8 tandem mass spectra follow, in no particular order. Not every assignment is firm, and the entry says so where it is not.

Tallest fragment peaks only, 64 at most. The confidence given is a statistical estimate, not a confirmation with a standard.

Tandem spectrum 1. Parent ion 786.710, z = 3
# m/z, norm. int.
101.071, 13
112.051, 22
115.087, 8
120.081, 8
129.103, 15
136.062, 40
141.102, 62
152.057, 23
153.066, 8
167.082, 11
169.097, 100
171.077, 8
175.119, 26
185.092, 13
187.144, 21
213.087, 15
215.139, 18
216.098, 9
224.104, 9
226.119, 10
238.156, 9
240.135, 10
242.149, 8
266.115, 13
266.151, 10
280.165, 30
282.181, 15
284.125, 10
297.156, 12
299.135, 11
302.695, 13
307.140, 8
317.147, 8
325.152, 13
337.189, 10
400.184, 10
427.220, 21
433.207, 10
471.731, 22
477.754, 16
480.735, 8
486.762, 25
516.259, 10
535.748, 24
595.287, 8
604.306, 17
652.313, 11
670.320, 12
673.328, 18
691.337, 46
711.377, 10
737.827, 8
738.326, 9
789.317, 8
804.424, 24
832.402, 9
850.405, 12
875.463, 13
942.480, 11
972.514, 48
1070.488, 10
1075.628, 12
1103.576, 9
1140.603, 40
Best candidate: LTSQTTSATSAAPAPAISSSS[Phospho]VSR 0.30 / LTSQTTSATSAAPAPAISS[Phospho]SSVSR 0.20 / LTSQTTSATSAAPAPAISSS[Phospho]SVSR 0.20 / LTSQTTSATSAAPAPAISSSSVS[Phospho]R 0.15
Organism: Neurospora crassa | Precursor neutral mass: 2357.108 Da
Fragment assignments for the first candidate:
101.071,immonium Q
175.119,y1+
187.144,a2+
215.139,b2+
240.135,int AAP
266.151,int PAP
282.181,int PAI
299.135,int TSQ-H2O
317.147,int TSQ
337.189,int APAP
486.762,y10-H3PO4++
535.748,y10++
604.306,y6-H3PO4+
691.337,y7-H3PO4+
789.317,y7+
804.424,y8-H3PO4+
875.463,y9-H3PO4+
972.514,y10-H3PO4+
1070.488,y10+
1140.603,y12-H3PO4+

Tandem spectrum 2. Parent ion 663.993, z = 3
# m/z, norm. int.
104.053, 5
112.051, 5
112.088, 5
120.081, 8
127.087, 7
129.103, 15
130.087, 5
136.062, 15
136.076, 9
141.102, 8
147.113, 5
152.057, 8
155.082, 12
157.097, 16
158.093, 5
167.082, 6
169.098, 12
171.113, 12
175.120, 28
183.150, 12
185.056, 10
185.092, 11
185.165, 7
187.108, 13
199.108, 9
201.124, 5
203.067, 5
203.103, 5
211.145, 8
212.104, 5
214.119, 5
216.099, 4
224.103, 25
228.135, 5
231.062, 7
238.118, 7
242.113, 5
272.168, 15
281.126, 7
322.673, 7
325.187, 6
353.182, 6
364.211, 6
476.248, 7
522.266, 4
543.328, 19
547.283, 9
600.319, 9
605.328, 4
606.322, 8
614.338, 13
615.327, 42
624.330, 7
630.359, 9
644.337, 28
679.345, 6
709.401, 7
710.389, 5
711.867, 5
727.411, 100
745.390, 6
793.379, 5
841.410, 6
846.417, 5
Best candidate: TTS[Phospho]PASGLGGPGSIPSPAISR 0.30 / TTSPASGLGGPGS[Phospho]IPSPAISR 0.30 / TTSPAS[Phospho]GLGGPGSIPSPAISR 0.20
Precursor neutral mass: 1988.957 Da
Fragment assignments for the first candidate:
112.088,immonium R-NH3
158.093,y1-NH3+
175.120,y1+
185.092,b2-H2O+
203.103,b2+
212.104,int GGP
216.099,int ASG
224.103,int PGS-H2O
228.135,int GLG
242.113,int PGS
272.168,y5++
325.187,int LGGP
353.182,int PSPA
364.211,y7++
543.328,y5+
630.359,y6+
709.401,y7-H2O+
710.389,y7-NH3+
727.411,y7+

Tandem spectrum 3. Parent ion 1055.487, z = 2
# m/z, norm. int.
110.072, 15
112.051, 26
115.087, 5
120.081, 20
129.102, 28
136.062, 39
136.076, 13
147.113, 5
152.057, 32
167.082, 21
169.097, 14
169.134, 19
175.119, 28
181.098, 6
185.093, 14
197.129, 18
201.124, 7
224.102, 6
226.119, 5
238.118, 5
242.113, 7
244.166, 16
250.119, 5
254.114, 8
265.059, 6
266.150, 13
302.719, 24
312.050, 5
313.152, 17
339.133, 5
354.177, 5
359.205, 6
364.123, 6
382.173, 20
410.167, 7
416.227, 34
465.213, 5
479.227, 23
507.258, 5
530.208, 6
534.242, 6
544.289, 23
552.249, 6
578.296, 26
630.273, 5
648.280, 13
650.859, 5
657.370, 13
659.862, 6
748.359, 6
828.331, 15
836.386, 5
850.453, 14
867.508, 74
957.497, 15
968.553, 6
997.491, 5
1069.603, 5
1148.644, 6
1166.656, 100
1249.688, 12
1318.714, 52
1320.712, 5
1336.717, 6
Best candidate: VPS[Phospho]PSGAST[Phospho]PTTPLLQGPSR 0.85 / VPS[Phospho]PSGAS[Phospho]TPTTPLLQGPSR 0.10
Calculated mass: 2108.9545 Da | Matched intensity: 48% | Organism: Neurospora crassa | Precursor neutral mass: 2108.959 Da
Fragment assignments for the first candidate:
167.082,int PS-H2O
169.134,a2+
175.119,y1+
185.093,int PS
197.129,b2+
224.102,int PSG-H2O
242.113,int PSG
265.059,int PS[Phospho]
266.150,b3-H3PO4+
313.152,int PSGA
359.205,y3+
416.227,y4+
507.258,b6-H3PO4+
530.208,b5-H2O+
544.289,y5+
578.296,b7-H3PO4+
657.370,y6+
867.508,y8+
968.553,y9+
1069.603,y10+
1148.644,y11-H2O+
1166.656,y11+
1249.688,y12-H3PO4+
1336.717,y13-H3PO4+

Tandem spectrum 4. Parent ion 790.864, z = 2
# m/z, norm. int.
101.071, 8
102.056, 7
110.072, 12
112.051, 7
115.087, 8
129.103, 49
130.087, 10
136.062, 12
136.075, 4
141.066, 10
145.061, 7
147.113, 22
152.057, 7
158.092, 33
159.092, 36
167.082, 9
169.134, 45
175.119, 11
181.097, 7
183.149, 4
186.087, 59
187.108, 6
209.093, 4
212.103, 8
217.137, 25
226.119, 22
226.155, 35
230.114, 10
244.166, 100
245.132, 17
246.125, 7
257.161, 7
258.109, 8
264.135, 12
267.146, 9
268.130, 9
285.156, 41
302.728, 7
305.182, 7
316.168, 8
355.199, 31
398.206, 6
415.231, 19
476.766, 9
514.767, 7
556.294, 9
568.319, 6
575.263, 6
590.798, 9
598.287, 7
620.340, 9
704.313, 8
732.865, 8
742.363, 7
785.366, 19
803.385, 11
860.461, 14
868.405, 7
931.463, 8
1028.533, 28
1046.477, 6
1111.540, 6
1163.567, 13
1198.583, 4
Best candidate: NAVST[Phospho]PKVESDEPK 0.80 / NAVS[Phospho]TPKVESDEPK 0.20
Organism: Neurospora crassa | Precursor neutral mass: 1579.713 Da
Fragment assignments for the first candidate:
102.056,immonium E
129.103,y1-H2O+
130.087,y1-NH3+
147.113,y1+
158.092,a2+
186.087,b2+
187.108,int VS
226.155,y2-H2O+
244.166,y2+
257.161,a3+
267.146,b3-H2O+
268.130,b3-NH3+
285.156,b3+
355.199,y3-H2O+
514.767,y9++
556.294,y10-H3PO4++
575.263,y5+
704.313,y6+
785.366,y7-H2O+
803.385,y7+
931.463,y8+
1028.533,y9+
1198.583,y11-H3PO4+

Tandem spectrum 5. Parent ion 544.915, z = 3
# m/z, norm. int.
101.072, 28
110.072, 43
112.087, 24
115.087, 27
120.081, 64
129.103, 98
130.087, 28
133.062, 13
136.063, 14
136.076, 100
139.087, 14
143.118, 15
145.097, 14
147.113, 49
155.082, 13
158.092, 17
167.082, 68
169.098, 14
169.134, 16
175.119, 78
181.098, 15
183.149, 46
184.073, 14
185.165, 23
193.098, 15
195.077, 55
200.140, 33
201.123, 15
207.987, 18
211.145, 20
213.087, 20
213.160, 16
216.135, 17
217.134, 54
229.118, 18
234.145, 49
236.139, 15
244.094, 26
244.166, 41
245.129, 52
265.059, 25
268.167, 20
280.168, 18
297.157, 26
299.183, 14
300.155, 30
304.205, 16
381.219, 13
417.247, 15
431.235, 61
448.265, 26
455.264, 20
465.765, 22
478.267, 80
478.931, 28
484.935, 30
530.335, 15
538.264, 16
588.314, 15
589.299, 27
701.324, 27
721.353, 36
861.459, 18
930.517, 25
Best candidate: AKS[Phospho]PDGYIDQPFSK 0.99
Calculated mass: 1631.7233 Da | Matched intensity: 35% | Organism: Neurospora crassa | Precursor neutral mass: 1631.723 Da
Fragment assignments:
101.072,immonium Q
120.081,immonium F
129.103,y1-H2O+
130.087,y1-NH3+
136.076,immonium Y
147.113,y1+
184.073,b3++
200.140,b2+
216.135,y2-H2O+
234.145,y2+
478.267,y4+
538.264,b6-H3PO4+
588.314,y5-H2O+
589.299,y5-NH3+
701.324,b7-H3PO4+
721.353,y6+

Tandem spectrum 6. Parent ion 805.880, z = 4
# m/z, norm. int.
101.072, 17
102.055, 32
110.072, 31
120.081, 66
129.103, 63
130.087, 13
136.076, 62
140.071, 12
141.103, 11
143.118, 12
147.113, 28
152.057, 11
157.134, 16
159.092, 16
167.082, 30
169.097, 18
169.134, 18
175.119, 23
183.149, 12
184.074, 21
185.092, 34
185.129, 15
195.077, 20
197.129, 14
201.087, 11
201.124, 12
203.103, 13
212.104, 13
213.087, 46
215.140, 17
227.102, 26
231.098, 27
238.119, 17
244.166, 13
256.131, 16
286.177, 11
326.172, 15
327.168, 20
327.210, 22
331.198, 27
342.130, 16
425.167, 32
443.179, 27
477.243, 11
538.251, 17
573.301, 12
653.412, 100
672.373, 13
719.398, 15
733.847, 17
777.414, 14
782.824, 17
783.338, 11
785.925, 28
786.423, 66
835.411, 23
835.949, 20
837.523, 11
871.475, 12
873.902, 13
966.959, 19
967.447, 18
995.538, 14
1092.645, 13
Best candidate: NS[Phospho]MRPATESREGS[Phospho]VPNSPAPSAALPVGRPK 0.15 / NS[Phospho]MRPATES[Phospho]REGSVPNSPAPSAALPVGRPK 0.10 / NS[Phospho]MRPAT[Phospho]ESREGSVPNSPAPSAALPVGRPK 0.10 / NS[Phospho]MRPATESREGSVPNS[Phospho]PAPSAALPVGRPK 0.05
Precursor neutral mass: 3219.491 Da
Fragment assignments for the first candidate:
102.055,immonium E
129.103,y1-H2O+
130.087,y1-NH3+
147.113,y1+
184.074,b2-H3PO4+
244.166,y2+
327.210,y6++
653.412,y6+
782.824,b14-H3PO4++
837.523,y8+
1092.645,y11+

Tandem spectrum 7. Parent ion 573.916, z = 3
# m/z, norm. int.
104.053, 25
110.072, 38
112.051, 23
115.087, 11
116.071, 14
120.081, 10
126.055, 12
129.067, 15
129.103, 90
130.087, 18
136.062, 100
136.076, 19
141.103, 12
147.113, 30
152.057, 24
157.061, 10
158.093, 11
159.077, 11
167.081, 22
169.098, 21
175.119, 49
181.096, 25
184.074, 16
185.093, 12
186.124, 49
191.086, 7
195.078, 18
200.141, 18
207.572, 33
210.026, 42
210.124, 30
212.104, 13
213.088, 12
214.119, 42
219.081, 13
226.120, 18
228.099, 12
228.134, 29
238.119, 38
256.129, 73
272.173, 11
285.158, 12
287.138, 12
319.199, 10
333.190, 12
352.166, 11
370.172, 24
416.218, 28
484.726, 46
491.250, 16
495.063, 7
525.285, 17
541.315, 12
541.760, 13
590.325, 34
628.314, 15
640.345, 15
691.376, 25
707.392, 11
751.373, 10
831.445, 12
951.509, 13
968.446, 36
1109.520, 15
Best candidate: SS[Phospho]VNVANPDQHGDATK 0.60 / S[Phospho]SVNVANPDQHGDATK 0.35
Organism: Neurospora crassa | Precursor neutral mass: 1718.726 Da
Fragment assignments for the first candidate:
110.072,immonium H
116.071,y2-NH3++
129.103,y1-H2O+
130.087,y1-NH3+
147.113,y1+
157.061,b2-H3PO4+
256.129,b3-H3PO4+
285.158,int NVA
319.199,y3+
370.172,b4-H3PO4+
416.218,y4-H2O+
484.726,y9++
491.250,y5+
628.314,y6+
751.373,b8-H3PO4+
968.446,y9+

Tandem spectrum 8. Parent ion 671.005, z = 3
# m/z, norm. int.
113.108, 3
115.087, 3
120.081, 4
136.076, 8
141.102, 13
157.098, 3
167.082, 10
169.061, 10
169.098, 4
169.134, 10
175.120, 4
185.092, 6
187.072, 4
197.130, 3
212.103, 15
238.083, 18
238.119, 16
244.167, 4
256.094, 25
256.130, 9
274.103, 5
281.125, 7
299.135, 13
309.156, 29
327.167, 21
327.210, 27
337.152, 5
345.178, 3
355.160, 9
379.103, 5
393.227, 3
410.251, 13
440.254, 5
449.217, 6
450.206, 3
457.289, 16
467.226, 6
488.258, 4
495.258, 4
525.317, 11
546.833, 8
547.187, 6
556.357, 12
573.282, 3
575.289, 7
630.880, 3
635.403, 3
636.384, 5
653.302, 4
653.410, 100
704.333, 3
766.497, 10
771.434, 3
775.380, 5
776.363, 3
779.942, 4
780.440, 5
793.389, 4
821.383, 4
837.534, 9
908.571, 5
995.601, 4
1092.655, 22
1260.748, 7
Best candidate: EGSVPNS[Phospho]PAPSAALPVGRPK 0.55 / EGS[Phospho]VPNSPAPSAALPVGRPK 0.45
Organism: Neurospora crassa | Precursor neutral mass: 2009.993 Da
Fragment assignments for the first candidate:
141.102,int PA-CO
157.098,int VG
167.082,int PS-H2O
169.061,b2-H2O+
169.098,int PA
169.134,int VP-CO
185.092,int PS
187.072,b2+
197.130,int VP
212.103,int PN
238.119,int APS-H2O
244.167,y2+
256.094,b3-H2O+
256.130,int APS
274.103,b3+
327.167,int APSA
327.210,y6++
355.160,b4-H2O+
379.103,int PNS[Phospho]
410.251,int PVGR
440.254,int PSAAL
457.289,y4+
495.258,int PAPSAA
546.833,y11++
556.357,y5+
630.880,y13++
636.384,y6-NH3+
653.410,y6+
766.497,y7+
821.383,b9-H3PO4+
837.534,y8+
908.571,y9+
995.601,y10+
1092.655,y11+
1260.748,y13+

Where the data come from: The biological material was derived from Neurospora crassa. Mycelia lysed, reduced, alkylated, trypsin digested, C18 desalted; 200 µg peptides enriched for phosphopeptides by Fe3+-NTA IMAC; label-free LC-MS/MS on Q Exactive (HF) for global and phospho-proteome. Proteins were proteolysed with trypsin.